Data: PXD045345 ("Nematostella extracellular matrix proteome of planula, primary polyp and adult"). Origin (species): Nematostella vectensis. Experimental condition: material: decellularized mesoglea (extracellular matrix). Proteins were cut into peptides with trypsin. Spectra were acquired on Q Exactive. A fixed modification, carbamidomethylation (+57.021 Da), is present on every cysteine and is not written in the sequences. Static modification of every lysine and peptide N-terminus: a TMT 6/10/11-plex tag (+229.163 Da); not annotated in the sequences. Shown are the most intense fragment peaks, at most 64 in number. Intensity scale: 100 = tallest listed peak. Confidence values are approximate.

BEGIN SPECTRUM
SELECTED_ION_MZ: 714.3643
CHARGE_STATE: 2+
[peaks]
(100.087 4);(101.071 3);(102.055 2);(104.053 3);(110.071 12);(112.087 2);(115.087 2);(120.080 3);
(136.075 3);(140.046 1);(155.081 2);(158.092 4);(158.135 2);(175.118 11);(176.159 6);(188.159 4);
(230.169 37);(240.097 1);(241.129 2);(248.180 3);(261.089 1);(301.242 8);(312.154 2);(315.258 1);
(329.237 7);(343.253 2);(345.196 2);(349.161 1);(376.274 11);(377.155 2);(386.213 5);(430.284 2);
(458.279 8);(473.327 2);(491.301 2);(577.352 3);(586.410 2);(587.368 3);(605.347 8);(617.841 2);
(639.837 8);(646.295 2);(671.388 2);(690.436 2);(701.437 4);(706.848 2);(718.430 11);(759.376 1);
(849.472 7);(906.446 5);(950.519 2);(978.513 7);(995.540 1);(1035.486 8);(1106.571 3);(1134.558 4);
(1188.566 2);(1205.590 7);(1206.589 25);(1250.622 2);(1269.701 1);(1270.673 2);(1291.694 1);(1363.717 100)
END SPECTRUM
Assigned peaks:
mz,ion
175.118,y1 +R
329.237,b1 +V
458.279,b2 +E
605.347,b3 +F
718.430,b4 +I
849.472,b5 +M
978.513,b6 +E
1106.571,b7 +Q
158.092,y1-NH3
386.213,y3-CH4SO
646.295,y5-CH4SO
759.376,y6-CH4SO
906.446,y7-CH4SO
1035.486,y8-CH4SO
301.242,a1
430.284,a2
577.352,a3
690.436,a4
950.519,a6
101.071,imm Q
102.055,imm E
104.053,imm M
112.087,imm R-NH3
120.080,imm F
230.169,tag ion
Best match: VEFIMEQM[Oxidation]R (99%)
PTMs: oxidation on M8; Formula: C59[13C]4H103N14[15N]O18S2; Error: -0.8 ppm; Bonds covered: 8 of 8; Observed mass: 1426.714 Da